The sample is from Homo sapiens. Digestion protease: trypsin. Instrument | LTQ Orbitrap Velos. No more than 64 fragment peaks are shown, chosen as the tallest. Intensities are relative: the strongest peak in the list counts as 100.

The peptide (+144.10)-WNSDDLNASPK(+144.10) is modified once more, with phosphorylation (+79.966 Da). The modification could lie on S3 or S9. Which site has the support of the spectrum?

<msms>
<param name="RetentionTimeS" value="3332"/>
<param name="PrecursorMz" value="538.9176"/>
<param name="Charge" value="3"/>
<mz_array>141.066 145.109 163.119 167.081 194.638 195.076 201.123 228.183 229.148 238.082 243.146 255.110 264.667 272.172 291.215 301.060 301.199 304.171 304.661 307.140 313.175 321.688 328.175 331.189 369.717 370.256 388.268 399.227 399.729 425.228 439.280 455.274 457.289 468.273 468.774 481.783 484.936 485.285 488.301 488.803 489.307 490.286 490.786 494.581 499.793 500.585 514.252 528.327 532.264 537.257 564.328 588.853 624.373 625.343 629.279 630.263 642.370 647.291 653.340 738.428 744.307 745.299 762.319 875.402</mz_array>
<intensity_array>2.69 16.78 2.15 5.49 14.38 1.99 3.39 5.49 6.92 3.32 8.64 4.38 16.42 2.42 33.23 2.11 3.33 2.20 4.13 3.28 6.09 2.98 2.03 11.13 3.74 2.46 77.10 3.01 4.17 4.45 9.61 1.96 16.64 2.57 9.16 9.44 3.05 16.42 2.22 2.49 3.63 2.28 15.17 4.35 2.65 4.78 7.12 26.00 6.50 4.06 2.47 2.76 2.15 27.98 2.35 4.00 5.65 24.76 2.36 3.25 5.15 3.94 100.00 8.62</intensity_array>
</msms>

Site = S9; peptide = (+144.10)-WNSDDLNAS(+79.97)PK(+144.10). Ion evidence (b4+ at 647.291, b5+ at 762.319 and b6+ at 875.402) fits S9, not S3.

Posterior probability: 99%
Peak assignments: 145.11: tag ion, 194.64: y2++, 229.15: y3-H3PO4++, 264.67: y4-H3PO4++, 291.22: y1+, 321.69: y5-H3PO4++, 331.19: b1+, 370.26: y2-H2O+, 388.27: y2+, 457.29: y3-H3PO4+, 514.25: b3-H2O+, 528.33: y4-H3PO4+, 532.26: b3+, 537.26: y3-H2O+, 629.28: b4-H2O+, 630.26: b4-NH3+, 642.37: y5-H3PO4+, 647.29: b4+, 744.31: b5-H2O+, 745.30: b5-NH3+, 762.32: b5+, 875.40: b6+